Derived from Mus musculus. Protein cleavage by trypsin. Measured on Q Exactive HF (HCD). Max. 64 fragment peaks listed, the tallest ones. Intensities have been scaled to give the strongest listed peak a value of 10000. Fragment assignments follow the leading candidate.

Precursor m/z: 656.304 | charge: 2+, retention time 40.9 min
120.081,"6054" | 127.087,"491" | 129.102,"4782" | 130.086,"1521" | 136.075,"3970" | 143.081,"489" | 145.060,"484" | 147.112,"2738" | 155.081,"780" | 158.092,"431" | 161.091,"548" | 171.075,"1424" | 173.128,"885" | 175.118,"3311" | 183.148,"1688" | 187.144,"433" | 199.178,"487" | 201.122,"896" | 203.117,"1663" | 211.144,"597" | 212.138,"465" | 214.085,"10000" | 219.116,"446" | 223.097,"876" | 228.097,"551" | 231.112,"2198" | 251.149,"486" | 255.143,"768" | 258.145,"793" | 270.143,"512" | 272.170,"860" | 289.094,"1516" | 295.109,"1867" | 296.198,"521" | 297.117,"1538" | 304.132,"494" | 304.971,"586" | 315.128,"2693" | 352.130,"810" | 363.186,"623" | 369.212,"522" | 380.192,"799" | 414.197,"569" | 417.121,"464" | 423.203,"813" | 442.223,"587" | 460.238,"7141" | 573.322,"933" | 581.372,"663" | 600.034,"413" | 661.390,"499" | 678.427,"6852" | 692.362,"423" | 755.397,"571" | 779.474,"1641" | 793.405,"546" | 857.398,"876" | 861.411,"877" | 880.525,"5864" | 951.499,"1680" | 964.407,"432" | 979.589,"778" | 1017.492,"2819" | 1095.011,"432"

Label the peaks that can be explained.
147.11: y1; 363.19: y3; 460.24: y4; 573.32: y5; 861.41: y7; 1017.49: y9; 295.11: b2; 352.13: b3; 129.10: y1-18; 130.09: y1-17; 258.15: y2-18; 442.22: y4-18; 231.11: b2-64; 304.13: int. M(ox)GV; 120.08: immonium F

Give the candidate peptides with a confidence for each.
#1 FM(ox)GVC(cam)QLPSEK, almost certain

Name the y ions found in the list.
y1, y3, y4, y5, y7 and y9.

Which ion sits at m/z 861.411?
The ion at m/z 861.411 is y7, corresponding to the last 7 residues (CQLPSEK), charge 1+.